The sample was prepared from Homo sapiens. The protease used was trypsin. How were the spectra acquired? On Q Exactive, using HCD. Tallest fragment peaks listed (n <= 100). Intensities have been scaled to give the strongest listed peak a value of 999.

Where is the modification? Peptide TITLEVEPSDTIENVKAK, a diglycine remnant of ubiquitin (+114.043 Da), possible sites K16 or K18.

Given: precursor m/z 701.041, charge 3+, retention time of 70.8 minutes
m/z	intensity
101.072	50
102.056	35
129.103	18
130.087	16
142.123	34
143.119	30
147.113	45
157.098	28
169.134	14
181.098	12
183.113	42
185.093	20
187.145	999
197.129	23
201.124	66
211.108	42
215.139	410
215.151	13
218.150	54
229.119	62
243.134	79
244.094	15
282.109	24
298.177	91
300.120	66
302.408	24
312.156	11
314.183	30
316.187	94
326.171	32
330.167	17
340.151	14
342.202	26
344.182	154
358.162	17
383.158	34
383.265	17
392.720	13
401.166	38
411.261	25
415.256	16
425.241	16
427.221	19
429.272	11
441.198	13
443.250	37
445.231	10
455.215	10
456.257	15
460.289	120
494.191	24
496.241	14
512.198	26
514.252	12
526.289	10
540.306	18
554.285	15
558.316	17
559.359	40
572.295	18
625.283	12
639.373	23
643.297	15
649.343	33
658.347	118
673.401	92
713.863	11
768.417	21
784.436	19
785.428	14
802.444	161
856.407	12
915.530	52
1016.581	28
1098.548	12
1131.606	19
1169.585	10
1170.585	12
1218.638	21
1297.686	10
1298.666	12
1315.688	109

y1 at 147.113 and y2 at 218.150 can be explained by K16 but not by K18. K16 bears the modification, and the peptide is TITLEVEPSDTIENVK(+114.04)AK.

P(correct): 99%
Explained peaks:
E immonium	102.06
y1-H2O	129.10
y1-NH3	130.09
y1	147.11
internal PS-CO	157.10
internal PS	185.09
a2	187.15
b2-H2O	197.13
y2-NH3	201.12
internal EV-H2O	211.11
b2	215.14
y2	218.15
internal EV	229.12
internal LE	243.13
internal EN	244.09
internal PSD-H2O	282.11
b3-H2O	298.18
internal PSD	300.12
internal DTI-H2O	312.16
internal K(+114.04)A	314.18
b3	316.19
internal VEP	326.17
internal DTI	330.17
internal EVE-H2O	340.15
internal LEV	342.20
internal TLE	344.18
internal EVE	358.16
y6-H2O^2	392.72
internal PSDT	401.17
b4-H2O	411.26
b4	429.27
internal TLEV	443.25
internal EVEP	455.22
internal NVK(+114.04)	456.26
y3	460.29
internal PSDTI	514.25
b5-H2O	540.31
b5	558.32
y4	559.36
b6-H2O	639.37
internal PSDTIE	643.30
y11-H2O^2	649.34
y11^2	658.35
y5	673.40
y12-H2O^2	713.86
b7-H2O	768.42
y6-H2O	784.44
y6	802.44
y7	915.53
y8	1016.58
y9	1131.61
y10	1218.64
y11-H2O	1297.69
y11-NH3	1298.67
y11	1315.69